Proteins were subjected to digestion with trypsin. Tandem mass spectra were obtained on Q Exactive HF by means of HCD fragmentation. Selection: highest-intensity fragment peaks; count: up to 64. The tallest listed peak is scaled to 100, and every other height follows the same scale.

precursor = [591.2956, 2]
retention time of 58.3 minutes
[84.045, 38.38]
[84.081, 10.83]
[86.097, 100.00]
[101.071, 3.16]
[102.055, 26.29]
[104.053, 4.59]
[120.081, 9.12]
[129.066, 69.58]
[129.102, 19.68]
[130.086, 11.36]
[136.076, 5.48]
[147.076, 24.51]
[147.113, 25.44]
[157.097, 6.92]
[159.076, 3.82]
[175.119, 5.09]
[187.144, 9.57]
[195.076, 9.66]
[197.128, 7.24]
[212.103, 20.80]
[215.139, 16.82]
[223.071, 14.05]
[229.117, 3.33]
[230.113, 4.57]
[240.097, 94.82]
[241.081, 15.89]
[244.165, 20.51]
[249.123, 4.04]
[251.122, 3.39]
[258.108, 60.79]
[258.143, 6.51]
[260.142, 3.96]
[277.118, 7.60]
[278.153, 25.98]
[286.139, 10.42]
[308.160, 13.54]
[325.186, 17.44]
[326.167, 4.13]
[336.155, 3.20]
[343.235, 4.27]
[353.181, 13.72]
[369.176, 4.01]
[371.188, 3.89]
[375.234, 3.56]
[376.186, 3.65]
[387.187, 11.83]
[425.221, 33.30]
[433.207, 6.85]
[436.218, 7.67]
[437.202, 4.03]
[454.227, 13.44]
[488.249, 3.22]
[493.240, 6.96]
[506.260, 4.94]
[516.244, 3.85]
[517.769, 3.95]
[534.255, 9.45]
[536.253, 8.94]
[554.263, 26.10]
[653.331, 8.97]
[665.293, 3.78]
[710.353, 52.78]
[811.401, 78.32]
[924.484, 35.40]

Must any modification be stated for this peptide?
No.

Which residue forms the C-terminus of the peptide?
Lysine, K.

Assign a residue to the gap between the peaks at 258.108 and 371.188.
The interval measures 113.080 and matches leucine or isoleucine (L/I), residue mass 113.084.

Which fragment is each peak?
147.113 [y1+] | 278.153 [y2+] | 425.221 [y3+] | 554.263 [y4+] | 653.331 [y5+] | 710.353 [y6+] | 811.401 [y7+] | 924.484 [y8+] | 258.108 [b2+] | 371.188 [b3+] | 129.102 [y1-H2O+] | 130.086 [y1-NH3+] | 260.142 [y2-H2O+] | 536.253 [y4-H2O+] | 517.769 [y9-H2O++] | 240.097 [b2-H2O+] | 241.081 [b2-NH3+] | 353.181 [b3-H2O+] | 454.227 [b4-H2O+] | 102.055 [a1+] | 230.113 [a2+] | 157.097 [GV internal] | 159.076 [TG internal] | 187.144 [IT-CO internal] | 197.128 [IT-H2O internal] | 215.139 [IT internal] | 229.117 [VE internal] | 249.123 [EF-CO internal] | 258.143 [TGV internal] | 277.118 [EF internal] | 286.139 [GVE internal] | 376.186 [VEF internal] | 387.187 [TGVE internal] | 433.207 [GVEF internal] | 84.045 [imm(E-H2O)] | 84.081 [imm(K-NH3)] | 86.097 [imm(L/I)] | 101.071 [imm(Q)] | 104.053 [imm(M)] | 120.081 [imm(F)]

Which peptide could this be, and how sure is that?
EQITGVEFMK 99%